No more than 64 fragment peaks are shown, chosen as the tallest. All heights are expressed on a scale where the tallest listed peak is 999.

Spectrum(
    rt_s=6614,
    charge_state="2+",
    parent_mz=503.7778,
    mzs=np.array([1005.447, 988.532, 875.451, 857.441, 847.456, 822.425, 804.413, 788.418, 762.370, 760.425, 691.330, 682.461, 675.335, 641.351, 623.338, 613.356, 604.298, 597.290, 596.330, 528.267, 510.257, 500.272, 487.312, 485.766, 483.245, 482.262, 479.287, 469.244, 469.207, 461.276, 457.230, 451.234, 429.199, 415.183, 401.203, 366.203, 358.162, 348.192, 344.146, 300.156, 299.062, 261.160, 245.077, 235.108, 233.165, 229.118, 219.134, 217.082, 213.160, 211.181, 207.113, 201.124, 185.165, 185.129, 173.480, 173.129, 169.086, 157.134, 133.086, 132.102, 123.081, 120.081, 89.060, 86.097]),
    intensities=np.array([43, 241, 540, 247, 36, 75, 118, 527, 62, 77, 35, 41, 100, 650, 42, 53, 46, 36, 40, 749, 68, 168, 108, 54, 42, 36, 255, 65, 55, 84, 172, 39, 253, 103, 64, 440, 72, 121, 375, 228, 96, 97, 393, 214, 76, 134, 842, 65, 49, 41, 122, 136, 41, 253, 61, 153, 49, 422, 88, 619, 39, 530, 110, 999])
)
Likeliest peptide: ALDEVIFSL
ID confidence: 99%
Not ruled out: none in contention
Mods: none; Molecular formula: C47H75N9O15; Monoisotopic mass: 1005.5383 Da; Share of listed intensity explained: 85%; Bond coverage: 7 of 8; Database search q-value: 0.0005; Protein match: Asparagine synthetase [glutamine-hydrolyzing] (ASNS, P08243); Position in protein: 323-331; Measured neutral mass: 1005.541 Da; Residues the ladder does not order: A1-L2
Ion assignments: imm. L/I (86.097); imm. F (120.081); y(1) (132.102); a(2) (157.134); b(2) (185.129); internal VI-28 (185.165); y(2)-18 (201.124); internal FS-28 (207.113); internal VI (213.160); internal DE-28 (217.082); y(2) (219.134); internal LD (229.118); internal IF-28 (233.165); internal FS (235.108); internal DE (245.077); internal IF (261.160); b(3) (300.156); internal DEV (344.146); y(3)-18 (348.192); internal LDE (358.162); y(3) (366.203); a(4) (401.203); b(4) (429.199); internal LDEV (457.230); y(4)-18 (461.276); y(4) (479.287); a(5) (500.272); b(5)-18 (510.257); b(5) (528.267); a(6) (613.356); b(6)-18 (623.338); b(6) (641.351); a(7) (760.425); b(7) (788.418); y(7)-18 (804.413); y(7) (822.425); a(8) (847.456); b(8)-18 (857.441); b(8) (875.451)

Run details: In terms of species, the sample is from Homo sapiens. Conditions of this sample: run type: fraction series; strain: SK-N-MC expressing HLA-A*02:01; material: cells; health: Ewing sarcoma; treatment: untreated; extract: HLA class I peptides (bb7.2 immunoprecipitation); fraction: 3. The peptides under study were measured in the absence of a protease digestion step. Acquisition was done on Orbitrap Fusion.